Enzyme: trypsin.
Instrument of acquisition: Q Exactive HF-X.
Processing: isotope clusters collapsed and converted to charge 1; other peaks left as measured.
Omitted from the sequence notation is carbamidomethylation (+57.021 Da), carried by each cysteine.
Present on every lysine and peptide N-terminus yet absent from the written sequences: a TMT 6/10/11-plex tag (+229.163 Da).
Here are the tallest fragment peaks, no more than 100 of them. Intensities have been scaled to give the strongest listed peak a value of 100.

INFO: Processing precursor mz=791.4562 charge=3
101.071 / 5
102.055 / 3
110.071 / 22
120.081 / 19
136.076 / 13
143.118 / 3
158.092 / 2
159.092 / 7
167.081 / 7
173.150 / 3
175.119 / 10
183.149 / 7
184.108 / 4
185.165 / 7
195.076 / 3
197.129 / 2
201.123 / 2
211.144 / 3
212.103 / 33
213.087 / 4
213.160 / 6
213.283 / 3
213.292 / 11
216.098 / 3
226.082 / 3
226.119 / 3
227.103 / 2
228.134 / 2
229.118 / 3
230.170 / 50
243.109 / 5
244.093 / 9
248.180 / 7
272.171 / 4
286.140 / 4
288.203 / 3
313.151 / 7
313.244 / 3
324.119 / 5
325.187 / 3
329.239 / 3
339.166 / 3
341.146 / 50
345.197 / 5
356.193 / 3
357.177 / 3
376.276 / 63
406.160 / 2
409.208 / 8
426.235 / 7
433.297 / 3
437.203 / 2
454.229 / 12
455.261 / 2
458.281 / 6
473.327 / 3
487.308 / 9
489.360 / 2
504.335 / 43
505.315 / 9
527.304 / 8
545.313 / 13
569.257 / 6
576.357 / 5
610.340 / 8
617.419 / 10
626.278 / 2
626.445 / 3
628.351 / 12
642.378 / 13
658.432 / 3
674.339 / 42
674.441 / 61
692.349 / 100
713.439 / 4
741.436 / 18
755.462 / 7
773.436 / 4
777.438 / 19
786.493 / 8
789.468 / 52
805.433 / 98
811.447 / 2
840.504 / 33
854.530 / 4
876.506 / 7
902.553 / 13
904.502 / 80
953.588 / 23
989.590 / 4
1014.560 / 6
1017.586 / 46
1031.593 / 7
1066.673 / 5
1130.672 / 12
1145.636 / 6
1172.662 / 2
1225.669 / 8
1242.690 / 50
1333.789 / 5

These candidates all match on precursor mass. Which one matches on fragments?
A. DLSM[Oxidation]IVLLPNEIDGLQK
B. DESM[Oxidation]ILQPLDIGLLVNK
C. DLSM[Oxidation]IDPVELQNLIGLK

The answer is A, DLSM[Oxidation]IVLLPNEIDGLQK. The number of matched b and y ions is 17 for A, 2 for B and 7 for C.

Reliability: confident, 99%
What each peak is:
376.276  y1+
504.335  y2+
617.419  y3+
674.441  y4+
789.468  y5+
902.553  y6+
1031.593  y7+
1145.636  y8+
1242.690  y9+
345.197  b1+
458.281  b2+
545.313  b3+
692.349  b4+
805.433  b5+
904.502  b6+
1017.586  b7+
1130.672  b8+
487.308  y2-NH3+
1014.560  y7-NH3+
1225.669  y9-NH3+
527.304  b3-H2O+
628.351  b4-CH4SO+
674.339  b4-H2O+
741.436  b5-CH4SO+
840.504  b6-CH4SO+
953.588  b7-CH4SO+
1066.673  b8-CH4SO+
777.438  a5+
876.506  a6+
989.590  a7+
183.149  internal LP-CO
184.108  internal PN-CO
185.165  internal IV-CO
201.123  internal LS
211.144  internal LP
212.103  internal PN
213.160  internal IV
216.098  internal NE-CO
226.082  internal NE-H2O
229.118  internal ID
244.093  internal NE
286.140  internal IDG
325.187  internal LPN
339.166  internal NEI-H2O
341.146  internal PNE
357.177  internal NEI
454.229  internal LPNE
569.257  internal PNEID
626.278  internal PNEIDG
101.071  Q immonium
102.055  E immonium
230.170  tag ion